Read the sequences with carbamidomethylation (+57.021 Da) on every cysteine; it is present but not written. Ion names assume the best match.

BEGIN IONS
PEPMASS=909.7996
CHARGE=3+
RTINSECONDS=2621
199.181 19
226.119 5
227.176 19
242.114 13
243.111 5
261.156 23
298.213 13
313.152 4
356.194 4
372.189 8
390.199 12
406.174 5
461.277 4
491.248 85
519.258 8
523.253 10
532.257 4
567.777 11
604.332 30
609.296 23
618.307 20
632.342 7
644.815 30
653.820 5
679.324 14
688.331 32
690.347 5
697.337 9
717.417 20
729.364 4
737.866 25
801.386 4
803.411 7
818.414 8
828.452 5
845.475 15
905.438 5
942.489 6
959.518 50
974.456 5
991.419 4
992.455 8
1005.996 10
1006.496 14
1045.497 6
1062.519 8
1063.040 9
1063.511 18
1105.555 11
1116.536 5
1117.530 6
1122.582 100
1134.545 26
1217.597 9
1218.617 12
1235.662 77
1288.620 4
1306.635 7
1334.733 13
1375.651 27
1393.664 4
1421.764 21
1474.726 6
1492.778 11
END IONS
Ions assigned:
- 199.181: a2
- 227.176: b2
- 243.111: internal-NQ
- 261.156: y2
- 298.213: b3
- 356.194: internal-NQL
- 372.189: y3-H2O
- 390.199: y3
- 406.174: internal-YNQ
- 461.277: b4
- 491.248: y4
- 519.258: internal-LYNQ
- 604.332: y5
- 690.347: b6
- 717.417: y6
- 801.386: b7-NH3
- 818.414: b7
- 828.452: y7-NH3
- 845.475: y7
- 905.438: b8
- 942.489: y8-NH3
- 959.518: y8
- 974.456: b9-H2O
- 1045.497: b10-H2O
- 1063.511: b10
- 1105.555: y9-NH3
- 1116.536: b11-H2O
- 1122.582: y9
- 1134.545: b11
- 1235.662: y10
- 1288.620: b13-H2O
- 1306.635: b13
- 1334.733: y11
- 1375.651: b14-H2O
- 1393.664: b14
- 1421.764: y12
- 1474.726: b15-H2O
Peptide candidates: {"LIAYNDQSSAATASVLYNQLITQ[Deamidated]NK": "95%"}
PTMs: deamidation on Q23
Formula: C119H191N31O42
Calculated monoisotopic mass: 2726.3763 Da
Error: +0.2 ppm
Share of listed intensity explained: 69%
Protein: Leucine-specific-binding protein (livK, A0A0D8FQH3)

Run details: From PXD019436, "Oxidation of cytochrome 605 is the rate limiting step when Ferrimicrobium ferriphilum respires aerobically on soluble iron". Taxon: Ferrimicrobium acidiphilum DSM 19497. Sample conditions: strain: DSM 19497; material: cells. Enzyme: trypsin. Measured on Orbitrap Fusion (HCD).